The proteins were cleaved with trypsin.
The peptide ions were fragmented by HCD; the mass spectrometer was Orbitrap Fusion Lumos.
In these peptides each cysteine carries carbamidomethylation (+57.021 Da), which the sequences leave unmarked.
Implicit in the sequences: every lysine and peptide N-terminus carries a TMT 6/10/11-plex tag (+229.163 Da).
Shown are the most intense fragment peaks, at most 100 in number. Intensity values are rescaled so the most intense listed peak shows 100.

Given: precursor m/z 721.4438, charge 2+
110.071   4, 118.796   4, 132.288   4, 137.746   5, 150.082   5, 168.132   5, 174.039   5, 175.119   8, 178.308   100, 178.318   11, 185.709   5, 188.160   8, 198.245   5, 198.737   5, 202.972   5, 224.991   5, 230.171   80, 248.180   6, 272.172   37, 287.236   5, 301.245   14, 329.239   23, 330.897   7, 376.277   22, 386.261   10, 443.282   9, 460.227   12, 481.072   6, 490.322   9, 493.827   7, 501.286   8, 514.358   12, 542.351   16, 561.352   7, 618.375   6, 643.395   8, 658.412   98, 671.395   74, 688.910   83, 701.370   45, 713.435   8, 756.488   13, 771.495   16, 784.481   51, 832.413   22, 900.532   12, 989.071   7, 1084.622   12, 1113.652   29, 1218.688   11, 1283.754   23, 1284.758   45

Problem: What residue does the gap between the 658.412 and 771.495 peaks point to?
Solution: Between the peaks lies a gap of 113.083, matching leucine or isoleucine (L/I), for which the residue mass is 113.084.

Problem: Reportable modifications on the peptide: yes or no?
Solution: No, none.

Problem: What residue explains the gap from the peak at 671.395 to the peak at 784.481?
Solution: Here the gap is 113.086, a match for leucine or isoleucine (L/I) with its residue mass of 113.084.

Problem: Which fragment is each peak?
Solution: y1 +K (376.277); y2 +N (490.322); y3 +A (561.352); y4 +P (658.412); y5 +I (771.495); y6 +E (900.532); y9 +GGV (1113.652); b1 +V (329.239); b2 +G (386.261); b3 +G (443.282); b4 +V (542.351); b5 +E (671.395); b6 +I (784.481); a1 (301.245); a4 (514.358); a5 (643.395); a6 (756.488); whole tag (230.171)

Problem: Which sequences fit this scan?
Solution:
1. VGGVEIPANK, probability 99%